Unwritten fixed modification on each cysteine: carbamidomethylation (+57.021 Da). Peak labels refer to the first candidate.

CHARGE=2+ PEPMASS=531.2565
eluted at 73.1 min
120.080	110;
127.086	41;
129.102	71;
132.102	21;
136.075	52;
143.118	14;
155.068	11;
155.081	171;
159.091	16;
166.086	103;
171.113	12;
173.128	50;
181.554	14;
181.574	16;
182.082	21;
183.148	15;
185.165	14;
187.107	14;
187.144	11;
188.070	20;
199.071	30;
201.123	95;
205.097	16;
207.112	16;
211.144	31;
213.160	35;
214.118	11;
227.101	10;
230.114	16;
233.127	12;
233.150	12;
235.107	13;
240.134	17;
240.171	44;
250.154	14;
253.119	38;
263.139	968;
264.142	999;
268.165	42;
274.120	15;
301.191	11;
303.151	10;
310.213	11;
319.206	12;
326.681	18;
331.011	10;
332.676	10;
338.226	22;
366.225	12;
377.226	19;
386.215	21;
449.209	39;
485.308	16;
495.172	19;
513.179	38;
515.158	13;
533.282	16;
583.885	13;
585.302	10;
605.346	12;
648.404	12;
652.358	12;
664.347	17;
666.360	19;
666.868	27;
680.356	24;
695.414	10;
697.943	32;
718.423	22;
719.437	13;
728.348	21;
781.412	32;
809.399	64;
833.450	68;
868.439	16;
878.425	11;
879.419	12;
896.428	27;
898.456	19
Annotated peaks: 120.080 (immonium F), 166.086 (y1), 230.114 (b2), 235.107 (y2-H2O), 253.119 (y2), 386.215 (b3), 533.282 (b4), 652.358 (a5), 680.356 (b5), 809.399 (b6), 878.425 (b7-H2O), 896.428 (b7)
Peptide: TQRFFESF
Probability correct: 0.90
PTMs: none
Elemental formula: C50H68N12O14
Theoretical neutral mass: 1060.4978 Da
Precursor mass error: +0.6 ppm
Matched intensity: 11%
Bond coverage: 6 of 7
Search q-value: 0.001
Observed mass: 1060.498 Da
Order not fixed by the main ion series: T1-Q2

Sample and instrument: Sampled organism(s): Homo sapiens. Proteolysis: chymotrypsin. Mass spectrometer Orbitrap Eclipse, fragmentation HCD.